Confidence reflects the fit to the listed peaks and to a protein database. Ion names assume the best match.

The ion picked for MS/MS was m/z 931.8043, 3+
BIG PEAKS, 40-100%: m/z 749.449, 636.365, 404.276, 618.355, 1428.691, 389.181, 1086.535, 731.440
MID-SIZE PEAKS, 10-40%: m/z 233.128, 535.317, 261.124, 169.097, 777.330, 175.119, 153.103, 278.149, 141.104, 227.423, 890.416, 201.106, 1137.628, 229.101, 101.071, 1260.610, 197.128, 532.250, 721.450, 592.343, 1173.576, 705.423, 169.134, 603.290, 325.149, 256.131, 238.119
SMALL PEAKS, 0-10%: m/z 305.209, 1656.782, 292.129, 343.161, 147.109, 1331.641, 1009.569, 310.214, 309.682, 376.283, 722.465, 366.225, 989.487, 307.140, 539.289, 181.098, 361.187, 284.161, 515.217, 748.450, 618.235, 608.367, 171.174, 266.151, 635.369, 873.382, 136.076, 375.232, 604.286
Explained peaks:
ion	m/z
y1 +R	175.119
y4++ +GQD	238.119
y5 +G	532.250
y6 +A	603.290
y7 +C(+71.04)	777.330
y8 +I	890.416
y9 +V	989.487
y10 +P	1086.535
y11 +S	1173.576
y12 +S	1260.610
y13 +A	1331.641
y14 +P	1428.691
y16 +PM	1656.782
b1 +(+304.21)-V	404.276
b2 +M	535.317
b3 +T	636.365
b4 +I	749.449
b6 +PY	1009.569
b7 +Q	1137.628
y5-NH3	515.217
y8-NH3	873.382
b3-H2O	618.355
b4-H2O	731.440
a1	376.283
a3	608.367
internal PA-CO	141.104
internal PA	169.097
internal PV-CO	169.134
internal PV	197.128
internal PM-CO	201.106
internal PM	229.101
internal PY-CO	233.128
internal PAS	256.131
internal PY	261.124
internal SPV-H2O	266.151
internal SPV	284.161
internal YQ	292.129
internal PVI	310.214
internal PASS	343.161
internal PYQ	389.181
imm Q	101.071
imm Y	136.076
Ranked matches:
#1 (+304.21)-VMTIPYQPMPASSPVIC(+71.04)AGGQDR, probability 0.75

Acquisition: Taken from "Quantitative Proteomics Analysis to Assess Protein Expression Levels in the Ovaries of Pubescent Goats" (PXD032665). Species of origin: Capra hircus. Recorded for this sample: strain: Anhui white goat; material: ovary; itraq mix: prepubertal and pubertal ovaries. Digested with trypsin. The instrument used was Q Exactive HF.